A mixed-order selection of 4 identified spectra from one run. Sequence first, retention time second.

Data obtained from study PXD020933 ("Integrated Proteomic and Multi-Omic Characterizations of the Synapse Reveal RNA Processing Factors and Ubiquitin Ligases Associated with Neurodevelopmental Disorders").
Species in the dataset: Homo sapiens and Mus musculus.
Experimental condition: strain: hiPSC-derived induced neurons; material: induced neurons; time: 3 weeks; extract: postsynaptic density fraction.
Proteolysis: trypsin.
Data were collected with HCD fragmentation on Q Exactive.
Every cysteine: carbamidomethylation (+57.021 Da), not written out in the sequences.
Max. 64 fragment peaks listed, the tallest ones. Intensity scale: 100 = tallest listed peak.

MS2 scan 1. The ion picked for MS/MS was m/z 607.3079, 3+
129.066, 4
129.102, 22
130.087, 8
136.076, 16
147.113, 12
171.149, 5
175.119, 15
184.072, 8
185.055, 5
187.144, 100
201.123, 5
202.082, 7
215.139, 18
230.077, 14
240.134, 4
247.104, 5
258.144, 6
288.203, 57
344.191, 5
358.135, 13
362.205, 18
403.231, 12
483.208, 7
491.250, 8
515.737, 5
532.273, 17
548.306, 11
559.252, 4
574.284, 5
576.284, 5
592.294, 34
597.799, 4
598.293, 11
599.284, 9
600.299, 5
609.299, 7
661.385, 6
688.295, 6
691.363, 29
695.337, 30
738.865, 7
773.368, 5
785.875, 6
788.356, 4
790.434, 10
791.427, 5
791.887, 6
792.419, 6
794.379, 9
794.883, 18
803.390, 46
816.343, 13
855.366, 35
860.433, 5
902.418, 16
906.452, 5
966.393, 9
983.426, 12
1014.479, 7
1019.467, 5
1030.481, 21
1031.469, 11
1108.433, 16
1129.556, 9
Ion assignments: y1 +K 147.113 | y3 +SQ 362.205 | y4 +E 491.250 | y5 +T 592.294 | y6 +V 691.363 | y7 +V 790.434 | y13(2+) 738.865 | y14(2+) +E 803.390 | b2 +TI 215.139 | b7 773.368 | b8 +E 902.418 | b9 +Q 1030.481 | b9(2+) 515.737 | b10 +V 1129.556 | y1-H2O 129.102 | y1-NH3 130.087 | y2-NH3 258.144 | y3-H2O 344.191 | y5-H2O 574.284 | y14-H2O(2+) 794.379 | y14-NH3(2+) 794.883 | a2 187.144 | int(VT) 201.123
Proposed sequence: TIETRN(deam)GEQVVTESQK
Conf.: 95%
Alternatives: none found
Eluted at 27.8 min

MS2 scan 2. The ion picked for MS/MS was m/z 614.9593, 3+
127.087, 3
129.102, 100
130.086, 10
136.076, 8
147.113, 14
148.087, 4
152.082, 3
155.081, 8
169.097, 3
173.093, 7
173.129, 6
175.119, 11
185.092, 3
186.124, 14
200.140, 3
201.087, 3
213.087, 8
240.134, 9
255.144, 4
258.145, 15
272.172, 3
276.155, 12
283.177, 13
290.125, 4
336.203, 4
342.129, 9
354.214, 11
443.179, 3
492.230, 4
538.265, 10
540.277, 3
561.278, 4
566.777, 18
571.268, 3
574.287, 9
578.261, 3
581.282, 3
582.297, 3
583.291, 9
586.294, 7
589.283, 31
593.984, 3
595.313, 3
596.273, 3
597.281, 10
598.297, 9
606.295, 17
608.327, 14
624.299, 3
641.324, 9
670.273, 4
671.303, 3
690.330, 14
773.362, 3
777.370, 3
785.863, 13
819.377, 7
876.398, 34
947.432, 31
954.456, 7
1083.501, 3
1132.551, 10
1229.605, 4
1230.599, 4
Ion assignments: y1 +K 147.113 | y2 +E 276.155 | y4 +SE 492.230 | y5 +P 589.283 | y6 +T 690.330 | y7 +E 819.377 | y8 +G 876.398 | y9 +A 947.432 | y10(2+) +K 538.265 | y11 +G 1132.551 | y11(2+) 566.777 | y12 +P 1229.605 | y15(2+) +PDE 785.863 | y1-H2O 129.102 | y1-NH3 130.086 | y2-H2O 258.145 | y5-H2O 571.268 | y12-H2O(2+) 606.295 | y13-NH3(2+) 671.303 | b3-H2O 255.144 | b6-H2O 596.273 | int(PG-CO) 127.087 | int(PG) 155.081 | int(PS) 185.092 | int(GK) 186.124 | int(KA) 200.140 | int(PD) 213.087 | int(PGK) 283.177 | int(PDE) 342.129 | int(PGKA) 354.214 | int(PSEE) 443.179 | int(PGKAGE) 540.277 | int(PDEPGK) 624.299 | y12+i 1230.599
Proposed sequence: GSKPDEPGKAGETPSEEK
Conf.: 99%
Alternatives: none found
Eluted at 20.7 min

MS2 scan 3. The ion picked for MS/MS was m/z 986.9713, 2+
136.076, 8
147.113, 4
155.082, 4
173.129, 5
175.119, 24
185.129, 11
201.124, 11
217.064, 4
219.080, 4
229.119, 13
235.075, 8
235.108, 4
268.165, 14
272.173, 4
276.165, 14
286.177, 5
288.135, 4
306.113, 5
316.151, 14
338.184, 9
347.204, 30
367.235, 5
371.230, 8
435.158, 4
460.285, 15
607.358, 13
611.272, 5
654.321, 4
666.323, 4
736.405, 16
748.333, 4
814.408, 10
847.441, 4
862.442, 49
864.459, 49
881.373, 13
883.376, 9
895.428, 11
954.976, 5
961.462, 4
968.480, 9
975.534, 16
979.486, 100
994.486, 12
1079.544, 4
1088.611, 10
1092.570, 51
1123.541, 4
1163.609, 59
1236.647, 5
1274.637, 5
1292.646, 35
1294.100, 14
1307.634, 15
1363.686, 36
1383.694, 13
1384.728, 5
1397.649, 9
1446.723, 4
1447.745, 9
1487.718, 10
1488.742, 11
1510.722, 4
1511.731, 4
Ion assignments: y1 +R 175.119 | y2 +T 276.165 | y3 +A 347.204 | y4 +L 460.285 | y5 +F 607.358 | y6 +E 736.405 | y7 +Q 864.459 | y8 +N(deam) 979.486 | y9 +L 1092.570 | y10 +A 1163.609 | y11 +E 1292.646 | y12 +A 1363.686 | y13 +M(ox) 1510.722 | b2 +LD 229.119 | b8 881.373 | y11-H2O 1274.637 | y13-CH4SO 1446.723 | a2 201.124 | precursor-CH4SO(2+) 954.976 | int(AL) 185.129 | int(SM(ox)-H2O) 217.064 | int(M(ox)A) 219.080 | int(SM(ox)) 235.075 | int(FS) 235.108 | int(LAT-H2O) 268.165 | int(LAT) 286.177 | int(SM(ox)A) 306.113 | int(SM(ox)AE) 435.158 | y13+i 1511.731
Proposed sequence: LDFSM(ox)AEALN(deam)QEFLATR
Conf.: 98%
Alternatives: none found
Eluted at 78.5 min

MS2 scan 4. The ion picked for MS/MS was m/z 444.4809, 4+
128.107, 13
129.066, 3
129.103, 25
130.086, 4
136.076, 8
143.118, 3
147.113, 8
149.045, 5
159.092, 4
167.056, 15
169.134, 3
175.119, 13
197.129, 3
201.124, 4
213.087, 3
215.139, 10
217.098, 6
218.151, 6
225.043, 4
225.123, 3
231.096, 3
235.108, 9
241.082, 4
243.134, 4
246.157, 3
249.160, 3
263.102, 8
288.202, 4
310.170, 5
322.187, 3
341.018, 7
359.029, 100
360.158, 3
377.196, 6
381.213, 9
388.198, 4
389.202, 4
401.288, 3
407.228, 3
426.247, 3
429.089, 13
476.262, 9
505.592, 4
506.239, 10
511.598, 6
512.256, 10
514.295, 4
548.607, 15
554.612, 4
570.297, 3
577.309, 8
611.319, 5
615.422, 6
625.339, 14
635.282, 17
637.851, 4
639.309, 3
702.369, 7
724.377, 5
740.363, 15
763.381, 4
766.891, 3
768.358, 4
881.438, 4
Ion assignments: y1 +R 175.119 | y2 +A 246.157 | y3 +M 377.196 | y4 +E 506.239 | y5 +E 635.282 | y6 +K 763.381 | y10(2+) 637.851 | y11(2+) +E 702.369 | y12(2+) +E 766.891 | y12(3+) 511.598 | y13(3+) +E 554.612 | b2 +LE 243.134 | b2-H2O 225.123 | b7-H2O 881.438 | a2 215.139
Proposed sequence: LEEELRQ(deam)LKEEMAR
Conf.: 95%
Alternatives: none found
Eluted at 51.0 min